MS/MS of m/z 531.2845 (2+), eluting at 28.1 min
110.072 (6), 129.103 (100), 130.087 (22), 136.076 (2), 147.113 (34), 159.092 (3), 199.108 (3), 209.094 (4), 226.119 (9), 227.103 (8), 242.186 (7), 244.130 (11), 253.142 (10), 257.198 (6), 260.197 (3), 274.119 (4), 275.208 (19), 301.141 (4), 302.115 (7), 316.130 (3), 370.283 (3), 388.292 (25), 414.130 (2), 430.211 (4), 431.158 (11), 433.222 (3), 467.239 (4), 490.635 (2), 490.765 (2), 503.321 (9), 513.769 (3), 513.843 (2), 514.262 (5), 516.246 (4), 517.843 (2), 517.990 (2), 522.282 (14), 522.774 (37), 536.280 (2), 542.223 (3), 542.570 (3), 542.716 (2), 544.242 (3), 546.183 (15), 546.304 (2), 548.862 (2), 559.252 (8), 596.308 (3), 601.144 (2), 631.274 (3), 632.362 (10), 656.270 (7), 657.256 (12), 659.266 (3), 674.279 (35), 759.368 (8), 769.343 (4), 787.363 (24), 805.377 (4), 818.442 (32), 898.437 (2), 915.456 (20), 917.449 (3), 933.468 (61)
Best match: KDWEDIKK
Estimated probability: 0.99
Formula: C48H76N12O15 | Theoretical neutral mass: 1060.5553 Da | Mass error: -0.8 ppm | Share of listed intensity explained: 86% | Cleavages seen: 7 of 7 | From protein: Cyclin-dependent kinase 8 (CDK8, P49336) | Protein positions: 265-272 | Taxon: Homo sapiens | Precursor neutral mass: 1060.554 Da | Order not shown by the fragments: none
Peak assignments:
110.072 6 unassigned
129.103 100 y1-18
130.087 22 y1-17
136.076 2 unassigned
147.113 34 y1
159.092 3 W immonium
199.108 3 unassigned
209.094 4 unassigned
226.119 9 b2-18
227.103 8 b2-17
242.186 7 internal IK
244.130 11 b2
253.142 10 unassigned
257.198 6 y2-18
260.197 3 unassigned
274.119 4 internal DW-28
275.208 19 y2
301.141 4 unassigned
302.115 7 internal DW
316.130 3 internal WE
370.283 3 y3-18
388.292 25 y3
414.130 2 unassigned
430.211 4 b3
431.158 11 internal DWE
433.222 3 unassigned
467.239 4 y7^2+
490.635 2 unassigned
490.765 2 unassigned
503.321 9 y4
513.769 3 unassigned
513.843 2 unassigned
514.262 5 unassigned
516.246 4 unassigned
517.843 2 unassigned
517.990 2 unassigned
522.282 14 precursor-18^2+
522.774 37 precursor-17^2+
536.280 2 unassigned
542.223 3 b4-17
542.570 3 unassigned
542.716 2 unassigned
544.242 3 internal WEDI
546.183 15 internal DWED
546.304 2 unassigned
548.862 2 unassigned
559.252 8 b4
596.308 3 unassigned
601.144 2 unassigned
631.274 3 unassigned
632.362 10 y5
656.270 7 b5-18
657.256 12 b5-17
659.266 3 unassigned
674.279 35 b5
759.368 8 a6
769.343 4 unassigned
787.363 24 b6
805.377 4 unassigned
818.442 32 y6
898.437 2 b7-17
915.456 20 b7
917.449 3 unassigned
933.468 61 y7

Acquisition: Derived from Homo sapiens. Fragment ions were generated by HCD.